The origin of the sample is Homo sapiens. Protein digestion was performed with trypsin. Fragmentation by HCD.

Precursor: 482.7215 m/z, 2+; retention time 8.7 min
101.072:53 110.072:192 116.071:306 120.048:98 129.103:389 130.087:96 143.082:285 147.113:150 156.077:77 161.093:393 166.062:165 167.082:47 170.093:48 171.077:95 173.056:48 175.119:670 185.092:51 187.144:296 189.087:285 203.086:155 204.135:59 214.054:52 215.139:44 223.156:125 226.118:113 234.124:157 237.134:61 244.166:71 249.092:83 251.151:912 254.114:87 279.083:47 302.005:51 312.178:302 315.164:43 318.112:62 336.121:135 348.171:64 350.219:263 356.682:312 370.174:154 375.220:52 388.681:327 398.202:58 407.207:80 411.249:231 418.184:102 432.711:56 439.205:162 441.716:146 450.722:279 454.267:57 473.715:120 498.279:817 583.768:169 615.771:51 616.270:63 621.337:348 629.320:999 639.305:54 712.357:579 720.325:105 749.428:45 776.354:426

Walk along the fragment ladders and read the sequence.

Neutral mass 963.428 Da (precursor m/z 482.7215, 2+).

Here is the y series, read from the C-terminus and starting from water plus a proton (19.018):
y1 175.119: +156.101 = R
y2 312.178: +137.059 = H
y3 411.249: +99.071 = V
y4 498.279: +87.030 = S
y5 629.320: +131.041 = M
y6 776.354: +147.034 = M(+15.99)
The gap from the last y ion to the whole peptide (MH+) is 188.08, which corresponds to a gap consistent with G + M, or S + T

Series: b; read from: N-terminus; start: a proton (1.007):
b2 189.087: +188.080 = a gap consistent with G + M, or S + T
b3 336.121: +147.034 = M(+15.99)

Reading, N- to C-terminus: [188.080 Da]M(+15.99)MSVHR (unresolved stretches are given as masses).

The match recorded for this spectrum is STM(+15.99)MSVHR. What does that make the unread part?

188.080 = ST (calculated 188.080)
Total: 963.427 Da calculated, 963.428 Da from the precursor.

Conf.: 99%
Identified fragments: {"Imm-H": 110.072, "a2": 161.093, "b2-H2O": 171.077, "y1": 175.119, "b2": 189.087, "int(VH)": 237.134, "int(TM(+15.99))": 249.092, "int(M(+15.99)M)": 279.083, "y2": 312.178, "y5^2+": 315.164, "b3-H2O": 318.112, "b3": 336.121, "y6-CH4SO^2+": 356.682, "y6^2+": 388.681, "y7-CH4SO^2+": 407.207, "y3": 411.249, "y7^2+": 439.205, "precursor-CH4SO^2+": 450.722, "precursor-H2O^2+": 473.715, "y4": 498.279, "y5": 629.320, "y6-CH4SO": 712.357, "y6": 776.354}